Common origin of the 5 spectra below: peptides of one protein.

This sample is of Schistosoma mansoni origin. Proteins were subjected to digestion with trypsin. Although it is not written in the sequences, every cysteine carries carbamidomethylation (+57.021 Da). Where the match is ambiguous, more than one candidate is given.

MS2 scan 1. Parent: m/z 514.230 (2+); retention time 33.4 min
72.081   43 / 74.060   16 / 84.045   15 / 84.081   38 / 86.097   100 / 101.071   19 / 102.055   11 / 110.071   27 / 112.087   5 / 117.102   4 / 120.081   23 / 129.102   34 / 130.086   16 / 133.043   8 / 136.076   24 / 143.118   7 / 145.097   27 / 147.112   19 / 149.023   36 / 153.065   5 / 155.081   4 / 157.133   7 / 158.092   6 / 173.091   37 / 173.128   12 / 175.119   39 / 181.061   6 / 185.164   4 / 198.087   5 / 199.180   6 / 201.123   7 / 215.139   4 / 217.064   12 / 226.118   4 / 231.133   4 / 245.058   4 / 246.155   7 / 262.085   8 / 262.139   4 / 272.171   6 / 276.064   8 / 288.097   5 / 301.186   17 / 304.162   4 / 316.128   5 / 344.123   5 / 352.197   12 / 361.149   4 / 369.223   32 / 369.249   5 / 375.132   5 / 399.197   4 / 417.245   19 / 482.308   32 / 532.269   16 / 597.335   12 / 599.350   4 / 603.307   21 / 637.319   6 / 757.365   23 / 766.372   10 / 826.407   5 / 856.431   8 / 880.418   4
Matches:
#1 M(ox)NYADIER	99%
Matched peaks: [(86.097, "imm(L/I)"), (175.119, "y1"), (136.076, "imm(Y)"), (603.307, "y5"), (417.245, "y3"), (532.269, "y4"), (84.045, "imm(E-18)"), (102.055, "imm(E)"), (766.372, "y6"), (262.085, "b2"), (158.092, "y1-17"), (112.087, "imm(R-17)"), (198.087, "b2-64"), (304.162, "y2"), (361.149, "b3-64"), (880.418, "y7"), (245.058, "b2-17")]
Likely also present: TAVCDIPPR, charge 2, m/z 514.76; its peaks: b2 173.091, y2 272.171, y3 369.223, y4 482.308, y5 597.335, y6 757.365, y7 856.431

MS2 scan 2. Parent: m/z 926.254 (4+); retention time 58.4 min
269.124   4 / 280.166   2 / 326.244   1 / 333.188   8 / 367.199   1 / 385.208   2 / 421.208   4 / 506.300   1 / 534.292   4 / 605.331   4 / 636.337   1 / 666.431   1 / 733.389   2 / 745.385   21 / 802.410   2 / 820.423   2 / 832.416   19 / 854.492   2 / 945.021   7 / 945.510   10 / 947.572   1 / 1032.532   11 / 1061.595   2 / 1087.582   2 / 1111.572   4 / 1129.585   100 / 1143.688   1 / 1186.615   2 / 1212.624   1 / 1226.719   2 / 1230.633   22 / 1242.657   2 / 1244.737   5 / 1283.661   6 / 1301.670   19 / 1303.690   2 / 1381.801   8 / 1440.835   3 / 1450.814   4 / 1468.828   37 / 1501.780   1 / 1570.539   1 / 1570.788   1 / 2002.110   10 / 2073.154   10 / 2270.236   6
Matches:
#1 LLVSPRPPSPVTHSPPPEIAQSLATPSLSPSLDSAR	99%
Matched peaks: [(1129.585, "y11"), (1468.828, "b14"), (1230.633, "y12"), (745.385, "y7"), (832.416, "y8"), (1301.670, "y13"), (1032.532, "y10"), (2002.110, "b19"), (945.510, "y9"), (2073.154, "b20"), (333.188, "y3"), (1381.801, "b13"), (945.021, "b18^2+"), (2270.236, "b22-18"), (1283.661, "y13-18"), (1244.737, "b12"), (1450.814, "b14-18"), (534.292, "internal-PPPEI"), (421.208, "internal-PPPE"), (1111.572, "y11-18"), (605.331, "internal-PPPEIA"), (1440.835, "a14"), (385.208, "internal-SPVT"), (1226.719, "b12-18"), (666.431, "b6"), (1143.688, "b11"), (1501.780, "y15"), (1212.624, "y12-18"), (326.244, "b3"), (636.337, "internal-PPEIAQ"), (947.572, "b9")]

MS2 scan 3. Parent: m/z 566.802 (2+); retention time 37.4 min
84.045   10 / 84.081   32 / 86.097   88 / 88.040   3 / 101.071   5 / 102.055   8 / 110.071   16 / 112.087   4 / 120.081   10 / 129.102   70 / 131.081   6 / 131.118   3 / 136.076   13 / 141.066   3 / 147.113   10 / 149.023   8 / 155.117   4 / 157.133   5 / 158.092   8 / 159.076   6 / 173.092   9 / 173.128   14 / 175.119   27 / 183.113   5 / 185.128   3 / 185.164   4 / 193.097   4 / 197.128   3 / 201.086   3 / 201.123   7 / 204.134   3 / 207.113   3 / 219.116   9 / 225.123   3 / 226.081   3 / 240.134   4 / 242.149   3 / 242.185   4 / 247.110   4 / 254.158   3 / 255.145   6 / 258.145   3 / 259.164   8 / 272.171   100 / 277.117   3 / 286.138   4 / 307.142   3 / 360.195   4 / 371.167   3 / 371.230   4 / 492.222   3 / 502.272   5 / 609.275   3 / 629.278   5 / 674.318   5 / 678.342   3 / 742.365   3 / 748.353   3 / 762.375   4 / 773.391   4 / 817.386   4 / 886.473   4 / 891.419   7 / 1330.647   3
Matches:
#1 IKEFVEDPR	95%
Matched peaks: [(272.171, "y2"), (86.097, "imm(L/I)"), (84.081, "imm(K-17)"), (175.119, "y1"), (120.081, "imm(F)"), (84.045, "imm(E-18)"), (158.092, "y1-17"), (102.055, "imm(E)"), (891.419, "y7"), (255.145, "y2-17"), (242.185, "b2"), (371.230, "b3"), (112.087, "imm(R-17)"), (240.134, "internal-KE-18"), (762.375, "y6"), (258.145, "internal-KE"), (88.040, "imm(D)"), (254.158, "y2-18"), (277.117, "internal-EF")]

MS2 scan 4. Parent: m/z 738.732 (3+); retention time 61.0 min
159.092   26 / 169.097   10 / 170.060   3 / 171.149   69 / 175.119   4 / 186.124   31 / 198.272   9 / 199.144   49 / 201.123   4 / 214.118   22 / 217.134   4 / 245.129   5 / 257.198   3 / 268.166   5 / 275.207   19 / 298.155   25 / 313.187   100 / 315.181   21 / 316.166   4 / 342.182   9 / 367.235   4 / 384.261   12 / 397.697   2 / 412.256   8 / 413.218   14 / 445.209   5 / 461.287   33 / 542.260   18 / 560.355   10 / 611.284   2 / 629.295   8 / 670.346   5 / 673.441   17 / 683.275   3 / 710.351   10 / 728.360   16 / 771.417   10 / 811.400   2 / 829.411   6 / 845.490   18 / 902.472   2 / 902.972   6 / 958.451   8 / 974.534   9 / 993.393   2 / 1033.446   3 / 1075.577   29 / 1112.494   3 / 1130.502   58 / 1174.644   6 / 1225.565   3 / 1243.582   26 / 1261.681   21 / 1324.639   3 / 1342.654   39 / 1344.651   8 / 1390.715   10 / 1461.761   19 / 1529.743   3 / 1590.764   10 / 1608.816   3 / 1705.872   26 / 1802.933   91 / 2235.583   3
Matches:
#1 VVNVPPFAESVTEGDIVWKK	99%
Matched peaks: [(313.187, "b3"), (1802.933, "y16"), (171.149, "a2"), (199.144, "b2"), (461.287, "y3"), (186.124, "internal-VN-28"), (1075.577, "y9"), (159.092, "imm(W)"), (1705.872, "y15"), (214.118, "internal-VN"), (315.181, "internal-WK"), (1261.681, "y11"), (1461.761, "y13"), (275.207, "y2"), (845.490, "y7"), (542.260, "internal-PPFAE"), (673.441, "y5"), (413.218, "internal-PPFA"), (384.261, "a4"), (1390.715, "y12"), (560.355, "y4"), (342.182, "internal-PPF"), (974.534, "y8"), (412.256, "b4"), (629.295, "internal-PPFAES"), (1174.644, "y10"), (245.129, "internal-PF"), (445.209, "internal-PFAE"), (316.166, "internal-PFA"), (217.134, "internal-PF-28"), (201.123, "internal-VT"), (257.198, "y2-18"), (1608.816, "y14")]

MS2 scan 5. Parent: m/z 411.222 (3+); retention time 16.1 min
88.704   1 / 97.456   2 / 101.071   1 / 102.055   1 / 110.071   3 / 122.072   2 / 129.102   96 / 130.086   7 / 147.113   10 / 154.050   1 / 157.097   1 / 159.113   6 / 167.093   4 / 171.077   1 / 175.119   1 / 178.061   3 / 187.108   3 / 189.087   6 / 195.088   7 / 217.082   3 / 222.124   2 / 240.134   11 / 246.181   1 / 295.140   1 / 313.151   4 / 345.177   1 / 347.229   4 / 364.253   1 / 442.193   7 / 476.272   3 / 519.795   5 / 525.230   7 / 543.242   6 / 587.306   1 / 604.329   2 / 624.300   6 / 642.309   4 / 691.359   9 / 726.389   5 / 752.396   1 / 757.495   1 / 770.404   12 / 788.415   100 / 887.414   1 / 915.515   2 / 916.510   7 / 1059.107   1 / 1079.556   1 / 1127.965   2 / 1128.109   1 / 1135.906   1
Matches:
#1 VSEKPSQETVK	99%
Matched peaks: [(788.415, "y7"), (129.102, "y1-18"), (770.404, "y7-18"), (147.113, "y1"), (691.359, "y6"), (130.086, "y1-17"), (442.193, "internal-PSQE"), (916.510, "y8"), (543.242, "internal-PSQET"), (189.087, "internal-SE-28"), (159.113, "a2"), (347.229, "y3"), (313.151, "internal-PSQ"), (642.309, "internal-PSQETV"), (476.272, "y4"), (187.108, "b2"), (217.082, "internal-SE"), (604.329, "y5"), (246.181, "y2"), (295.140, "internal-PSQ-18"), (102.055, "imm(E)"), (587.306, "y5-17"), (345.177, "internal-SEK"), (101.071, "imm(Q)")]

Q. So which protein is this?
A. Dihydrolipoyllysine-residue succinyltransferase component of 2-oxoglutarate dehydrogenase complex, mitochondrial (A0A3Q0KJW2).

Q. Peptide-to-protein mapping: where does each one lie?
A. VVNVPPFAESVTEGDIVWKK (60-79), VSEKPSQETVK (141-151), LLVSPRPPSPVTHSPPPEIAQSLATPSLSPSLDSAR (158-193), MNYADIER (309-316), IKEFVEDPR (410-418).

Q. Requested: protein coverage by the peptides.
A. They cover 84 of 424 residues (20%).